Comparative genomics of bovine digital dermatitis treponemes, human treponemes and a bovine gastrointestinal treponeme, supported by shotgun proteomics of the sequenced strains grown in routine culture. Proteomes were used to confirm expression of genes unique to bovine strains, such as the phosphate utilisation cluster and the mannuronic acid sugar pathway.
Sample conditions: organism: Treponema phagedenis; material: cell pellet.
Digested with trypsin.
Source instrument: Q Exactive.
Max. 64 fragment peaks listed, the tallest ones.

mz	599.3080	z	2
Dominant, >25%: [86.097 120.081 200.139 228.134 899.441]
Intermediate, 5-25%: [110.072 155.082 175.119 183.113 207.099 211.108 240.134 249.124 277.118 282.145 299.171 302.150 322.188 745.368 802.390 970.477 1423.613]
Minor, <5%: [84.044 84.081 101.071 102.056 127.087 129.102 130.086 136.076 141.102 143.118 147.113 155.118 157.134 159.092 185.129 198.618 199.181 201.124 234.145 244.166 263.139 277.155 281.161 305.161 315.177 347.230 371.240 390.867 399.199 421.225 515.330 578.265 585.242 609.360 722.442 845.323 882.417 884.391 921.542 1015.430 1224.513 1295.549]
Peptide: NLAPGFFEFR 99%
PTMs: none | Elemental formula: C58H80N14O14 | Precursor error: +3.0 ppm | Residues whose order the peaks leave open: N1-L2, F6-E8
Annotated peaks:
175.119	y1+
322.188	y2+
745.368	y5+
802.390	y6+
899.441	y7+
970.477	y8+
228.134	b2+
299.171	b3+
305.161	y2-NH3+
882.417	y7-NH3+
211.108	b2-NH3+
281.161	b3-H2O+
282.145	b3-NH3+
200.139	a2+
127.087	int(PG-CO)
155.082	int(PG)
157.134	int(LA-CO)
185.129	int(LA)
302.150	int(PGF)
578.265	int(PGFFE)
84.044	immonium E-H2O
86.097	immonium L/I
102.056	immonium E
120.081	immonium F
Apparently also in the isolation window: FEAQIYVLSK, charge 2, m/z 599.33; its peaks: y1+ 147.113, y2+ 234.145, b2+ 277.118, y3+ 347.230, y5+ 609.360, y6+ 722.442, y8+ 921.542